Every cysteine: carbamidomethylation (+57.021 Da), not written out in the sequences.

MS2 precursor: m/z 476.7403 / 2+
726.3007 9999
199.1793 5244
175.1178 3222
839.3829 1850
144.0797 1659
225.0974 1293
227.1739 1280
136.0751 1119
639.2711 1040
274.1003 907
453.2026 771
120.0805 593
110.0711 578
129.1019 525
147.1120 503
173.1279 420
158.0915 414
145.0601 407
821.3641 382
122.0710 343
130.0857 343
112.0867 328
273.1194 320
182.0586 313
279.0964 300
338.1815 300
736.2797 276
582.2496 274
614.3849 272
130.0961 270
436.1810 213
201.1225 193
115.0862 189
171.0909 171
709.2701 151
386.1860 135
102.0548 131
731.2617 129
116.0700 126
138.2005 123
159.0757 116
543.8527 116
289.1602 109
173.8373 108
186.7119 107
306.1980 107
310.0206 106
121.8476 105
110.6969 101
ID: ILSGEYDR, confident, 99%
Modified residues: none; Precursor error: -0.1 ppm; Matched intensity: 75%; Cleavages seen: 6 of 7; Protein match: NADH-ubiquinone oxidoreductase ESSS subunit (DASC09_032900, A0AAV5QLY0); Protein positions: 223-230; Residues the ladder does not order: Y6-D7
Fragment ions: 175.1178 y1, 453.2026 y3, 582.2496 y4, 639.2711 y5, 726.3007 y6, 839.3829 y7, 227.1739 b2, 158.0915 y1-NH3, 273.1194 y2-NH3, 436.1810 y3-NH3, 709.2701 y6-NH3, 199.1793 a2, 145.0601 int(SG), 173.1279 int(LS-CO), 201.1225 int(LS), 274.1003 int(SGE), 279.0964 int(YD), 102.0548 Imm-E, 112.0867 Imm-R-NH3, 136.0751 Imm-Y

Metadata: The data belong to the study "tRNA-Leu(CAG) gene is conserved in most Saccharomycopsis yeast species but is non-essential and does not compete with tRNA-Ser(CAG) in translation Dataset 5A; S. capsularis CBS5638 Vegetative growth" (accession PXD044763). In terms of species, the sample is from Saccharomycopsis capsularis. Experimental condition: strain: CBS5638; material: cells; time: 3 days (vegetative growth); medium: YPD agar. Digested with trypsin. Acquired on Q Exactive. The software merged each recognised isotope cluster into one peak at charge 1.